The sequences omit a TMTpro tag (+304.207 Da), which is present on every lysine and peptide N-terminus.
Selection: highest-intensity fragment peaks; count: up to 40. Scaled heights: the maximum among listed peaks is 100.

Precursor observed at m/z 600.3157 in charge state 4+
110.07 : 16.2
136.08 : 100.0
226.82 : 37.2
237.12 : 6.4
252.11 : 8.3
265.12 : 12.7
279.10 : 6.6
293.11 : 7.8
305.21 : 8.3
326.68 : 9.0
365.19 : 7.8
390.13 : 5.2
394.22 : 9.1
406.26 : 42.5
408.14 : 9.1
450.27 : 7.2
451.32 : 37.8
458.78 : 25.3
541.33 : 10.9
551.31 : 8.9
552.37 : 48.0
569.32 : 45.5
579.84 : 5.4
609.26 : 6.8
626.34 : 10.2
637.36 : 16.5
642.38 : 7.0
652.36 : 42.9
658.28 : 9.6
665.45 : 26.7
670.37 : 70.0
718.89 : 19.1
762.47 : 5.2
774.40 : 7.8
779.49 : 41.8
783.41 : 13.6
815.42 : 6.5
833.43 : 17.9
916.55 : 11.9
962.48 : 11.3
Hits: {"TYTYEYDELHNLTK": "99%"}
Molecular formula: C97[13C]14H166N20[15N]4O34
Calculated monoisotopic mass: 2397.2349 Da
Share of listed intensity explained: 90%
Backbone bonds with an ion: 12 of 13
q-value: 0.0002
Protein's organism: Bdellovibrio bacteriovorus
Order not fixed by the main ion series: E8-L9
Fragment ions: 110.07 is H immonium | 136.08 is Y immonium | 237.12 is int. YT-28 | 252.11 is int. HN | 265.12 is int. YT | 279.10 is int. YD | 293.11 is int. YE | 305.21 is whole tag | 365.19 is int. LHN | 390.13 is int. EYD-18 | 406.26 is b1 | 408.14 is int. EYD | 450.27 is y5-17^2 | 451.32 is y1 | 458.78 is y5^2 | 541.33 is a2 | 551.31 is b2-18 | 552.37 is y2 | 569.32 is b2 | 579.84 is y7^2 | 637.36 is y8^2 | 642.38 is a3 | 652.36 is b3-18 | 665.45 is y3 | 670.37 is b3 | 718.89 is y9^2 | 762.47 is y4-17 | 774.40 is y10-18^2 | 779.49 is y4 | 783.41 is y10^2 | 815.42 is b4-18 | 833.43 is b4 | 916.55 is y5 | 962.48 is b5

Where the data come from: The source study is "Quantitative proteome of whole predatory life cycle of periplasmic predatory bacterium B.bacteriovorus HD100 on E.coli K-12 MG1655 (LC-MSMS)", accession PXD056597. Source species: Bdellovibrio bacteriovorus HD100. Conditions of this sample: strain: HD100 and K-12 MG1655; material: cell pellet; genotype: wild type; medium: Ca/HEPES buffer. The enzyme used for digestion was trypsin. Which instrument? Orbitrap Fusion Lumos.